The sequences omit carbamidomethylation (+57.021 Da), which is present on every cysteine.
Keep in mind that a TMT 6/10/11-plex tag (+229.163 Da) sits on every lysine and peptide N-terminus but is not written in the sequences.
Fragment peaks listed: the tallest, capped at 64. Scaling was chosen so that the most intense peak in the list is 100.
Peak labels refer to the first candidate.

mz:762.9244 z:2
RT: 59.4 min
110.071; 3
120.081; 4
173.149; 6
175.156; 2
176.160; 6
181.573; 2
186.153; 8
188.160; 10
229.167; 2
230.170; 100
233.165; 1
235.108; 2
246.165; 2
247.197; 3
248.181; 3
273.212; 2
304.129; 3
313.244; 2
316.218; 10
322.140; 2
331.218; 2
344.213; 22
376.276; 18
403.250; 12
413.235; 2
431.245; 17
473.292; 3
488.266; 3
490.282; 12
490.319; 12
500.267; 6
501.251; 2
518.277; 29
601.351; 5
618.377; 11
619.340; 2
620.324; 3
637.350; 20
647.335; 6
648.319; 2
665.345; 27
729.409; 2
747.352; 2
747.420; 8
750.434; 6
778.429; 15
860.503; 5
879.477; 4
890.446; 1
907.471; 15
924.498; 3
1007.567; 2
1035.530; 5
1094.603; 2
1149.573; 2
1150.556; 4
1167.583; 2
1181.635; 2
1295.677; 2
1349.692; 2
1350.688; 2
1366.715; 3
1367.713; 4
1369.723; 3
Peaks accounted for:
mz,ion
376.28,y(1)
490.32,y(2)
618.38,y(3)
747.42,y(4)
860.50,y(5)
1007.57,y(6)
1094.60,y(7)
1181.64,y(8)
344.21,b(1)
431.25,b(2)
518.28,b(3)
665.35,b(4)
778.43,b(5)
907.47,b(6)
1035.53,b(7)
1149.57,b(8)
473.29,y(2)-NH3
601.35,y(3)-NH3
729.41,y(4)-H2O
413.24,b(2)-H2O
500.27,b(3)-H2O
501.25,b(3)-NH3
647.34,b(4)-H2O
648.32,b(4)-NH3
890.45,b(6)-NH3
316.22,a(1)
403.25,a(2)
490.28,a(3)
637.35,a(4)
750.43,a(5)
879.48,a(6)
235.11,int SF
304.13,int SSF-H2O
322.14,int SSF
120.08,immonium F
230.17,tag ion
Best hit: NSSFLEQNK
Match confidence: 99%
Monoisotopic mass: 1523.8350 Da
Share of listed intensity explained: 82%
Bond coverage: 8 of 8
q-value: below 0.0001
Neutral mass: 1523.834 Da
Residues whose order the peaks leave open: none

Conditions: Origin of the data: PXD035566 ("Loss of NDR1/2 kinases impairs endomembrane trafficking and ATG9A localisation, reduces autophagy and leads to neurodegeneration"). Derived from Mus musculus. Conditions of this sample: strain: C57BL/6J background; material: hippocampus; time: postnatal day 20; extract: total proteome (phospho-enrichment flow-through), high-pH reversed-phase fraction; tmt mix: 5 control and 5 Ndr1/2 double knockout hippocampi; fraction: high-pH fraction 4. Peptides were produced with trypsin as the protease. Peptides were fragmented with HCD and the spectra were recorded on Orbitrap Eclipse.